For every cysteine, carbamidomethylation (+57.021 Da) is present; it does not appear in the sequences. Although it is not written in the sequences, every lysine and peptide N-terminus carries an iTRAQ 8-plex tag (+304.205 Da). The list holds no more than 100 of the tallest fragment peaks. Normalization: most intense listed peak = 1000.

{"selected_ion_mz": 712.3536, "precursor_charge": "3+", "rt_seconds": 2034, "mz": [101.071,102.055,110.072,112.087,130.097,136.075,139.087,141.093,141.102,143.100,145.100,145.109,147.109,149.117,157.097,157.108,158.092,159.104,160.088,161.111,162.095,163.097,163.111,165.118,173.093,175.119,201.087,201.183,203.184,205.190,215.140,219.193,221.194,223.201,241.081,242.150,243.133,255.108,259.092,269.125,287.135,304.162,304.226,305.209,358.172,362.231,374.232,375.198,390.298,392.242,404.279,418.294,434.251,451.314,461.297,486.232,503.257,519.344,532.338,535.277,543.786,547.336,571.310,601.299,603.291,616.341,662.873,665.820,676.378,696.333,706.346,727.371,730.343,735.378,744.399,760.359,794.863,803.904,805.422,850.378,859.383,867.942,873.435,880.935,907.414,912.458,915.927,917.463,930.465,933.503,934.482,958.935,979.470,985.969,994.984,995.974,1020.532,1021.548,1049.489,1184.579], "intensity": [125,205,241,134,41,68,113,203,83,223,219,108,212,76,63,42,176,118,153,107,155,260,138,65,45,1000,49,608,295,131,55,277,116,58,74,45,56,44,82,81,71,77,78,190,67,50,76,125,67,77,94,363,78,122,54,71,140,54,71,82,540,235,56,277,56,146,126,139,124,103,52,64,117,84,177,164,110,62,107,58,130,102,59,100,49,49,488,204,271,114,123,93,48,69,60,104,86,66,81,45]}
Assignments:
175.119  y1
304.162  y2
375.198  y3
503.257  y4
616.341  y5
744.399  y6
873.435  y7
930.465  y8
543.786  y9²⁺
601.299  y10²⁺
665.820  y11²⁺
730.343  y12²⁺
794.863  y13²⁺
859.383  y14²⁺
418.294  b1
547.336  b2
676.378  b3
805.422  b4
1049.489  b6
696.333  b9²⁺
760.359  b10²⁺
880.935  b12²⁺
157.108  y1-H2O
158.092  y1-NH3
287.135  y2-NH3
358.172  y3-NH3
486.232  y4-NH3
727.371  y6-NH3
912.458  y8-H2O
535.277  y9-NH3²⁺
850.378  y14-H2O²⁺
390.298  a1
519.344  a2
706.346  prec-H2O³⁺
173.093  internal-AE-CO
201.087  internal-AE
241.081  internal-EE-H2O
242.150  internal-QL
259.092  internal-EE
101.071  immonium Q
102.055  immonium E
112.087  immonium R-NH3
Proposed sequence: LEEEEDRGQ(deam)QLQAER
Confidence: 0.98
Modifications: deamidation on Q9
Formula: C80[13C]7H143N26[15N]O35
Theoretical neutral mass: 2134.0445 Da
Precursor mass error: -2.6 ppm
Matched intensity: 46%
Bonds covered: 14 of 14
Protein match: Myosin-11 (MYH11, P35749)
Neutral mass: 2134.039 Da
Residues whose order the peaks leave open: none

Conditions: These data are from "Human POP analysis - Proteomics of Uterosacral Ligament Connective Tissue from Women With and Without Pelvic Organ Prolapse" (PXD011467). Sample source (organism): Homo sapiens. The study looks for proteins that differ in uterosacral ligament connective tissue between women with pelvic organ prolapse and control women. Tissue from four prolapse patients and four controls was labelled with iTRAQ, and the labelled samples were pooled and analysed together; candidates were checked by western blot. The sample: material: uterosacral ligament connective tissue. Digestion of the proteins employed trypsin. Instrument for these spectra: Q Exactive.